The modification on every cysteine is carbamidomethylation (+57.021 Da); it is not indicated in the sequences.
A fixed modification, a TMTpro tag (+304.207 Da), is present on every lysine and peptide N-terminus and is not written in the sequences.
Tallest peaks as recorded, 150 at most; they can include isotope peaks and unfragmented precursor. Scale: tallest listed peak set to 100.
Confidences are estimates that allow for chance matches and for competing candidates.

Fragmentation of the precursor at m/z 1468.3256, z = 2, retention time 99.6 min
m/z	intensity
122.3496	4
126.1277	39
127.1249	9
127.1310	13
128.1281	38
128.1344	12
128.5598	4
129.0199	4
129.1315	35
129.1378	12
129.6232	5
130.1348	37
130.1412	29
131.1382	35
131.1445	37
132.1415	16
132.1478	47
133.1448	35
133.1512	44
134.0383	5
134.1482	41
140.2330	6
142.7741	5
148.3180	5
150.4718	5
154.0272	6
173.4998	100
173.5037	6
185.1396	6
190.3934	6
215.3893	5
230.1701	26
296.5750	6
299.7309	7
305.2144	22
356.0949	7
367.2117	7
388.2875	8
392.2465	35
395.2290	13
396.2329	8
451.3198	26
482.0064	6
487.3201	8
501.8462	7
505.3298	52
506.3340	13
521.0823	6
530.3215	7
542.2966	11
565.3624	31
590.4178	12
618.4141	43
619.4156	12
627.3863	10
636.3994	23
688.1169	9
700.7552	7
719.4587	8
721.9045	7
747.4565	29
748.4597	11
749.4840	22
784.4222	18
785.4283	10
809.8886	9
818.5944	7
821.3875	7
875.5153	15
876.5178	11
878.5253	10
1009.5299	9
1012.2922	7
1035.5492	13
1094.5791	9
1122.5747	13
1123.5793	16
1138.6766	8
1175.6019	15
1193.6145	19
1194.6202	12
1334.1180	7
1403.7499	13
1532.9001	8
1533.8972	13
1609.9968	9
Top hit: SLIEQCSAPLPPSIFLELANK (prob. 0.99)
Calculated monoisotopic mass: 2934.6386 Da
Precursor mass error: -0.7 ppm
Explained intensity: 73%
Backbone bonds with an ion: 15 of 20
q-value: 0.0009
Precursor neutral mass: 2934.637 Da
Peak labels: tag reporter = 126.13 | tag reporter = 127.12 | tag reporter = 127.13 | tag reporter = 128.13 | tag reporter = 128.13 | tag reporter = 129.13 | tag reporter = 129.14 | tag reporter = 130.13 | tag reporter = 130.14 | tag reporter = 131.14 | tag reporter = 131.14 | tag reporter = 132.14 | tag reporter = 132.15 | tag reporter = 133.14 | tag reporter = 133.15 | tag reporter = 134.15 | tag ion = 305.21 | b1 = 392.25 | internal LPPS = 395.23 | y1 = 451.32 | b2-H2O = 487.32 | b2 = 505.33 | b2 iso1 = 506.33 | internal PPSIF = 542.30 | y2 = 565.36 | a3 = 590.42 | b3 = 618.41 | b3 iso1 = 619.42 | y3 = 636.40 | a4 = 719.46 | b4 = 747.46 | b4 iso1 = 748.46 | y4 = 749.48 | b5 = 875.52 | b5 iso1 = 876.52 | y5 = 878.53 | b6 = 1035.55 | a7 = 1094.58 | b7 = 1122.57 | b7 iso1 = 1123.58 | y7 = 1138.68 | b8-H2O = 1175.60 | b8 = 1193.61 | b8 iso1 = 1194.62 | b10 = 1403.75 | y11 = 1532.90 | y11 iso1 = 1533.90

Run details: Derived from Rattus norvegicus. Conditions of this sample: material: whole brain. Digestion of the proteins employed trypsin. Precursors were fragmented using HCD; instrument: Orbitrap Fusion.